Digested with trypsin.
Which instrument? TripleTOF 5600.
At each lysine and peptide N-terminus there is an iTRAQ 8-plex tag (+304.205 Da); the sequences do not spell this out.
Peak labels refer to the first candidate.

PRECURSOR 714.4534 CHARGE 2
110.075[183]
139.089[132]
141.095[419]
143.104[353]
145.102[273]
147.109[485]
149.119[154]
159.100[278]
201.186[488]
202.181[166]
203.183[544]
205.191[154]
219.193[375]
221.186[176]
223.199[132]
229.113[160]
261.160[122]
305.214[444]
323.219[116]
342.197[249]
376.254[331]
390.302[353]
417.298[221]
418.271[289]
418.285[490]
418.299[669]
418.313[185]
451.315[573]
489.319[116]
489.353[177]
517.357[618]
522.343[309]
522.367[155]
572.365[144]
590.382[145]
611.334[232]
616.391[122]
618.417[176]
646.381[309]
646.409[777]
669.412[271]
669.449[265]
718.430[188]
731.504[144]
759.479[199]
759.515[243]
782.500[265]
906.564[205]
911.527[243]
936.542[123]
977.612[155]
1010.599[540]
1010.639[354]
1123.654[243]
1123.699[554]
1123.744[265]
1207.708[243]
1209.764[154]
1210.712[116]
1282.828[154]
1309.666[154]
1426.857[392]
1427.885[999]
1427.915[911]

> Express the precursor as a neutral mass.
Neutral mass = 2 × (m/z − 1.00728) = 1426.892 Da.

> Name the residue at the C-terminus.
Lysine (K)

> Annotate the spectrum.
451.32 = y1 | 522.37 = y2 | 669.41 = y3 | 782.50 = y4 | 911.53 = y5 | 1010.64 = y6 | 418.30 = b1 | 517.36 = b2 | 646.41 = b3 | 759.48 = b4 | 906.56 = b5 | 977.61 = b6 | 390.30 = a1 | 489.35 = a2 | 618.42 = a3 | 731.50 = a4 | 1427.92 = precursor | 342.20 = internal-VEI | 305.21 = tag ion

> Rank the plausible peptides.
- IVEIFAK [99%]

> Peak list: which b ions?
b1, b2, b3, b4, b5 and b6.

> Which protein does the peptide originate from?
Phosphoglucomutase (TEU_06470, A0A097QU31), residues 349 to 355.

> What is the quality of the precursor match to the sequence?
The theoretical value, m/z 714.4577, yields a relative error of -6.1 ppm.

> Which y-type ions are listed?
y1, y2, y3, y4, y5 and y6.